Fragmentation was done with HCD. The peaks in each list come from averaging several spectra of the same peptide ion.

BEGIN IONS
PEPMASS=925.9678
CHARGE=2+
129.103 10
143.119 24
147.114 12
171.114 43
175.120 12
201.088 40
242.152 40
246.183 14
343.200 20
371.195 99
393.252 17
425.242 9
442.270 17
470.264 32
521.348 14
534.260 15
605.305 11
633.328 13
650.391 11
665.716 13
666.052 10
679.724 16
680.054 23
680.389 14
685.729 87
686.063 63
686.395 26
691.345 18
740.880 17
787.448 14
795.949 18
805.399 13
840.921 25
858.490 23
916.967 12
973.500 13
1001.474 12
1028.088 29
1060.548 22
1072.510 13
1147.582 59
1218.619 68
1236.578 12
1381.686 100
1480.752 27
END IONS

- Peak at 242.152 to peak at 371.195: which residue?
  The interval measures 129.043 and matches glutamate (E), residue mass 129.043.

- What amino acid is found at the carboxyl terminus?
  The residue is lysine (K).

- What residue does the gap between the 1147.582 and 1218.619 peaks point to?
  The residue matching the gap of 71.037 is alanine (A), residue mass 71.037.

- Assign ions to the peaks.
  147.114 [y1]; 246.183 [y2]; 393.252 [y3]; 521.348 [y4]; 650.391 [y5]; 787.448 [y6]; 858.490 [y7]; 1060.548 [y9]; 1147.582 [y10]; 1218.619 [y11]; 1381.686 [y12]; 691.345 [y12++]; 1480.752 [y13]; 740.880 [y13++]; 805.399 [y14++]; 840.921 [y15++]; 171.114 [b2]; 242.152 [b3]; 371.195 [b4]; 470.264 [b5]; 633.328 [b6]; 129.103 [y1-H2O]; 143.119 [a2]; 343.200 [a4]; 442.270 [a5]; 916.967 [prec-H2O++]; 201.088 [AE internal]

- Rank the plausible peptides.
  AVAEVYASSDAHEKFVK (prob. 99%)

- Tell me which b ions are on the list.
  b2, b3, b4, b5 and b6.

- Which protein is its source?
  Catalase-peroxidase (katG, P13029), residues 692 to 708.

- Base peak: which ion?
  Peak at m/z 1381.686, assigned y12: the last 12 residues (YASSDAHEKFVK), charge 1+.

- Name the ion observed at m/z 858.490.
  The ion y7 gives the peak at m/z 858.490; it corresponds to the last 7 residues (AHEKFVK), charge 1+.